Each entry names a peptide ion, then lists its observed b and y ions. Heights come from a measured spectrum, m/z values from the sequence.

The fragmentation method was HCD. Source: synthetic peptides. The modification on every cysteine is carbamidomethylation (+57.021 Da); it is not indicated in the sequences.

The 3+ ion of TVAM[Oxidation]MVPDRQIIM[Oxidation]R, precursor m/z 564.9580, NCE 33
175.119	186	y1+
201.123	647	b2+
272.160	139	b3+
416.745	176	y6++
419.196	38	b4+
435.238	17	y3+
522.785	566	y8++
572.319	260	y9++
637.839	778	y10++
676.381	15	y5+
686.360	30	b12++
711.357	248	y11++
746.875	999	y12++
796.409	32	y13++

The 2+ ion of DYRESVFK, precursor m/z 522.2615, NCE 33
147.113	999	y1+
294.181	352	y2+
464.748	787	y7++
651.273	219	b5+
750.342	612	b6+
897.410	424	b7+

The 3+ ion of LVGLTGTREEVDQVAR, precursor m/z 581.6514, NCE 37
175.119	142	y1+
213.160	150	b2+
246.156	26	y2+
270.181	108	b3+
345.224	22	y3+
383.265	2	b4+
473.283	263	y4+
551.286	12	y9++
588.310	46	y5+
601.810	12	y10++
630.321	89	y11++
680.844	230	y12++
687.378	51	y6+
737.386	52	y13++
765.897	999	y14++
815.431	159	y15++
816.421	101	y7+
945.464	48	y8+

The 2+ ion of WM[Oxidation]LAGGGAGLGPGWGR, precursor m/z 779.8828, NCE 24
175.119	36	y1+
232.140	271	y2+
334.122	853	b2+
418.220	54	y3+
447.206	450	b3+
475.241	24	y4+
518.243	353	b4+
521.265	9	y12++
572.294	261	y5+
575.265	76	b5+
613.325	88	y14++
629.315	523	y6+
632.286	60	b6+
686.843	115	y15++
689.308	56	b7+
742.399	76	y7+
760.345	163	b8+
799.421	358	y8+
817.366	46	b9+
870.458	126	y9+
927.480	201	y10+
930.450	191	b10+
984.501	254	y11+
987.472	95	b11+
1041.522	983	y12+
1112.560	674	y13+
1141.546	10	b13+
1225.644	999	y14+
1327.625	62	b14+
1372.679	25	y15+
1384.647	11	b15+

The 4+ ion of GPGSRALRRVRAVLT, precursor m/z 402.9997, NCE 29
120.066	99	y1+
155.081	16	b2+
233.150	7	y2+
317.858	7	b9+++
398.233	4	b8++
403.255	999	y4+
407.767	4	y7++
426.594	33	b12+++
459.616	128	b13+++
466.632	7	y12+++
485.639	235	y13+++
497.311	146	b14+++
517.990	52	y14+++
577.878	3	y10++
639.387	4	b12++
658.425	6	y6+
688.921	7	b13++

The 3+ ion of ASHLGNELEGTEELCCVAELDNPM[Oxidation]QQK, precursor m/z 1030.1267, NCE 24
147.113	114	y1+
275.171	79	y2+
403.230	299	y3+
647.318	835	y5+
684.307	251	b13++
740.849	97	b14++
761.361	580	y6+
820.865	121	b15++
822.410	104	b8+
876.388	974	y7+
900.880	234	b16++
950.414	238	b17++
951.453	431	b9+
985.933	263	b18++
989.472	746	y8+
1008.474	129	b10+
1050.454	285	b19++
1118.515	741	y9+
1189.552	999	y10+
1238.565	112	b12+
1288.620	351	y11+
1367.607	258	b13+
1448.651	202	y12+
1480.691	300	b14+

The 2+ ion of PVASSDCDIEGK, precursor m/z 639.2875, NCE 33
147.113	471	y1+
197.128	772	b2+
204.134	430	y2+
268.166	309	b3+
333.177	153	y3+
355.198	120	b4+
446.261	113	y4+
561.288	94	y5+
590.761	168	y11++
721.319	176	y6+
836.345	141	y7+
923.378	203	y8+
1010.410	329	y9+
1081.447	999	y10+
1180.515	154	y11+

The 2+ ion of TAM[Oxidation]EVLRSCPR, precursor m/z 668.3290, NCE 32
173.092	799	b2+
175.119	812	y1+
272.172	470	y2+
320.127	173	b3+
432.202	255	y3+
444.248	999	y7++
449.170	172	b4+
508.769	455	y8++
519.234	729	y4+
548.238	212	b5+
661.323	323	b6+
788.420	115	y6+
817.424	126	b7+
1064.486	203	b9+